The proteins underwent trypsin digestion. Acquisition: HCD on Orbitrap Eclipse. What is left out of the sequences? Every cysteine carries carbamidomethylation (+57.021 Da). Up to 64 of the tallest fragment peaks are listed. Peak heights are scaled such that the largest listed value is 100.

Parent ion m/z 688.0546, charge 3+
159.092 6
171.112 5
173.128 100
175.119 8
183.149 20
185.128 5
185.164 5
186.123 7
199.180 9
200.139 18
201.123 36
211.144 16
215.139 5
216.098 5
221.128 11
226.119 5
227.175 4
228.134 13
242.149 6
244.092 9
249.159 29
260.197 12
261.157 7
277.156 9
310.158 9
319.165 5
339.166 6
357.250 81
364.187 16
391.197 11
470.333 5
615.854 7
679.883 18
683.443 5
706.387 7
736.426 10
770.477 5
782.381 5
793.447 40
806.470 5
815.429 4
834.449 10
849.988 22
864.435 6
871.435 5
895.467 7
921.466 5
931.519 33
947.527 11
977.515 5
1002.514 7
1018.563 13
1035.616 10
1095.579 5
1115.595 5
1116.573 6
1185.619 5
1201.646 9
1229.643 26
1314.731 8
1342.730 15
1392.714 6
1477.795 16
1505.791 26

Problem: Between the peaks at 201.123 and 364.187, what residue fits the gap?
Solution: Observed 163.064, residue mass 163.063, matched to tyrosine (Y).

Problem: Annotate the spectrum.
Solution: 173.128 a2; 357.250 y3; 793.447 y13++; 201.123 b2; 931.519 y15++; 249.159 IY-CO internal; 849.988 y14++; 183.149 IP-CO internal; 200.139 IN-CO internal; 679.883 y11++; 211.144 IP internal; 364.187 b3; 228.134 IN internal; 260.197 y2; 391.197 YIN internal; 736.426 y12++; 277.156 IY internal; 615.854 y10++; 242.149 IQ internal; 215.139 TI internal; 226.119 PQ internal; 470.333 y4; 815.429 b7-NH3

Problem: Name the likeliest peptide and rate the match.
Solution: SIYINIQMRPQFTIPLK
Posterior probability: 99%

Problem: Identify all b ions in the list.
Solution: b2 and b3.

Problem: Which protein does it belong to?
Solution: Contactin (Cont, Q9VN14), residues 652 to 668 (shared; other genes: 1).

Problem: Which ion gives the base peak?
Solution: The signal at m/z 173.128 is annotated a2: the first 2 residues (SI), charge 1+, minus CO.

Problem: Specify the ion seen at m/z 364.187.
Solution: The m/z 364.187 peak is b3, meaning the first 3 residues (SIY), charge 1+.